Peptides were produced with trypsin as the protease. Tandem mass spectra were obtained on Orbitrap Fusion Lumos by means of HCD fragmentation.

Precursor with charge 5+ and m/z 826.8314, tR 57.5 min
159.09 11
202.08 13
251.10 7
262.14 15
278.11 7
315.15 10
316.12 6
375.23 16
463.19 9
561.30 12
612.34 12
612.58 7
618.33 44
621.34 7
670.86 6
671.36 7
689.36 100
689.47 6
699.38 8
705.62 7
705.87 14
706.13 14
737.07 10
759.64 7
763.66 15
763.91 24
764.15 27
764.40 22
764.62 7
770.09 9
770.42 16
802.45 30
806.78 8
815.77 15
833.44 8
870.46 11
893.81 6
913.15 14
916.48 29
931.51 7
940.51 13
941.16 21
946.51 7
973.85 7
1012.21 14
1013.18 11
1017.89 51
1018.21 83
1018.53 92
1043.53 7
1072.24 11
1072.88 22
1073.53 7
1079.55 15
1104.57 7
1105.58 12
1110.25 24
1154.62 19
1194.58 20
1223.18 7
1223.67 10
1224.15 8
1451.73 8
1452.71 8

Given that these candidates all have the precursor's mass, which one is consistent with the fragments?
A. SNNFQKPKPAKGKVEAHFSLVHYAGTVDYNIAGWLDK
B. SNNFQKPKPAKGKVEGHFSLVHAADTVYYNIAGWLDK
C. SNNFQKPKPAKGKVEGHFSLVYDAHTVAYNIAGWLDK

Answer A: SNNFQKPKPAKGKVEAHFSLVHYAGTVDYNIAGWLDK.

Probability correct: 99%
Ion assignments: immonium W (159.09), b(2) (202.08), y(2) (262.14), int. YN (278.11), int. AGW (315.15), b(3) (316.12), y(3) (375.23), b(4) (463.19), y(4) (561.30), b(11)-NH3^2+ (612.34), y(5) (618.33), b(17)^3+ (621.34), y(6)-H2O (671.36), y(6) (689.36), b(19)^3+ (699.38), b(20)^3+ (737.07), b(21)^3+ (770.09), b(21)^3+ isotope (770.42), y(7) (802.45), b(22)^3+ (815.77), b(24)^3+ (893.81), y(8) (916.48), b(17)^2+ (931.51), b(26)^3+ (946.51), b(29)^3+ (1072.24), y(9) (1079.55), y(30)^3+ (1105.58), b(30)^3+ (1110.25), b(21)^2+ (1154.62), y(10) (1194.58), b(22)^2+ (1223.18), b(11)-NH3 (1223.67), y(13) (1451.73)